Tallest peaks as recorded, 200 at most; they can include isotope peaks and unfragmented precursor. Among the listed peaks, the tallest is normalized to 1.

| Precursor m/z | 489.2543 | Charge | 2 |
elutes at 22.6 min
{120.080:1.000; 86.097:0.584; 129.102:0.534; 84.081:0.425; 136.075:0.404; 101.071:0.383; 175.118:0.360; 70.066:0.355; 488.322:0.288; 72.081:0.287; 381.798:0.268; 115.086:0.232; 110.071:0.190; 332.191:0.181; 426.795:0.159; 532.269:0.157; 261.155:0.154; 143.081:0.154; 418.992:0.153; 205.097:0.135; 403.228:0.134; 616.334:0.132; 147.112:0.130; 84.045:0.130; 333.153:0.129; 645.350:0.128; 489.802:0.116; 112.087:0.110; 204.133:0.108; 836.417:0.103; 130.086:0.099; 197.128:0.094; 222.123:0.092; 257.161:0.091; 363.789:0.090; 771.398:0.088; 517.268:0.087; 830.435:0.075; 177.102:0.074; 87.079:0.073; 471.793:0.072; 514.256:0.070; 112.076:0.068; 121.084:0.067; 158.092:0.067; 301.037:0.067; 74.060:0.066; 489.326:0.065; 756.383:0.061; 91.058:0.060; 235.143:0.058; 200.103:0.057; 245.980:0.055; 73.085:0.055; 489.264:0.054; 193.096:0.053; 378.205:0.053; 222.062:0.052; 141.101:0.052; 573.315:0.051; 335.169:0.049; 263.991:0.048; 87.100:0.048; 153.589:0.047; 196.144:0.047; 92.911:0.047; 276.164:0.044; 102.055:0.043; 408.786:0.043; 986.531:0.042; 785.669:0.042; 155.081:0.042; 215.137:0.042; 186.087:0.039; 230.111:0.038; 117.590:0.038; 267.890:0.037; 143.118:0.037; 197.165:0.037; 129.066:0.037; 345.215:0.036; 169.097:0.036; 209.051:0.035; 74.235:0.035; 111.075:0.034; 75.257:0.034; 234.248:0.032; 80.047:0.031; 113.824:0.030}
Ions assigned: 147.11 (y1+ +K), 204.13 (y2+ +G), 261.16 (y3+ +G), 332.19 (y4+ +A), 403.23 (y5+ +A), 532.27 (y6+ +E), 645.35 (y7+ +I), 830.44 (y9+ +GQ), 205.10 (b2+ +FG), 333.15 (b3+ +Q), 129.10 (y1-H2O+), 130.09 (y1-NH3+), 514.26 (y6-H2O+), 756.38 (y8-NH3+), 378.21 (y8-H2O++), 177.10 (a2+), 186.09 (int AGG), 84.05 (immonium E-H2O), 84.08 (immonium K-NH3), 86.10 (immonium L/I), 101.07 (immonium Q), 102.06 (immonium E), 120.08 (immonium F), 87.10 (immonium L/I 13C), 121.08 (immonium F 13C)
Best candidate: FGQIEAAGGK (0.99)
Mods: none; Monoisotopic mass: 976.4978 Da; Mass error: -3.8 ppm; Protein's organism: Nitrospira moscoviensis; Observed mass: 976.494 Da
Looks chimeric with: AAGYVNVER, 2+, precursor 489.75. Ions: 143.08 (b2+), 175.12 (y1+), 200.10 (b3+), 517.27 (y4+), 616.33 (y5+), 836.42 (y7+)

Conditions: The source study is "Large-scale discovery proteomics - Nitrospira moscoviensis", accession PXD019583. Organism(s): Nitrospira moscoviensis. Recorded for this sample: run type: fraction series; strain: M-1; genome: NZ_CP011801.1; material: cells; medium: NOB mineral salts medium with nitrite; setting: membrane bioreactor, steady state; extract: soluble protein fraction, high pH reversed-phase fractionated; fraction: high pH fraction 3. The protease here was trypsin. Instrument used: Q Exactive.